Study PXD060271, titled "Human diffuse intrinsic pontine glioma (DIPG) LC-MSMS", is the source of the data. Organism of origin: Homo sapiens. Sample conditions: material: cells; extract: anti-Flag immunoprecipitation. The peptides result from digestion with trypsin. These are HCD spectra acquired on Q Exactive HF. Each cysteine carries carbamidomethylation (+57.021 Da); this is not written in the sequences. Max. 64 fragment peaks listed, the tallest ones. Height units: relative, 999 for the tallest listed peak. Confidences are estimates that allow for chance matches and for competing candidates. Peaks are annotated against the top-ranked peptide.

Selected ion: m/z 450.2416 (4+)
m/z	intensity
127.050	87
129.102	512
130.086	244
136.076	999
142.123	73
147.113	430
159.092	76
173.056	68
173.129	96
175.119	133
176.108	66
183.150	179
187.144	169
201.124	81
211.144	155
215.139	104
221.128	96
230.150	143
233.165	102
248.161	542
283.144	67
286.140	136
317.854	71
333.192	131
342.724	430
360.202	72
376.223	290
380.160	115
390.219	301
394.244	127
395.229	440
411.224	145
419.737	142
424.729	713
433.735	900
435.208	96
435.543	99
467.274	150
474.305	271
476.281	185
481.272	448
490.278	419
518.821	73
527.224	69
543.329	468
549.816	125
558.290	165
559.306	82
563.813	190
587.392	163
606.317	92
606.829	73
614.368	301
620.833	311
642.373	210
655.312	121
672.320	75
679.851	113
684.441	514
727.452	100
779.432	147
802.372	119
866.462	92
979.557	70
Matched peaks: 129.102: y1-H2O, 130.086: y1-NH3, 136.076: imm. Y, 147.113: y1, 173.129: internal SL-CO, 201.124: internal SL, 230.150: y2-H2O, 233.165: a2, 248.161: y2, 390.219: b6++, 395.229: y3, 424.729: b7-H2O++, 433.735: b7++, 481.272: b8-H2O++, 490.278: b8++, 558.290: y4, 563.813: b9++, 620.833: b10++, 642.373: b5, 655.312: y5-NH3, 779.432: b6, 802.372: y6-NH3, 866.462: b7, 979.557: b8
Likeliest peptide: FLRPQHSLFNYFTK, probability 99%
Modified residues: none | Theoretical neutral mass: 1796.9362 Da | Precursor error: +0.6 ppm | Bonds covered: 9 of 13 | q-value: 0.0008 | Source protein: Splicing factor 3A subunit 1 (SF3A1, Q15459) | Protein positions: 197-210 | Species: Homo sapiens | Termini: one end was not made by the enzyme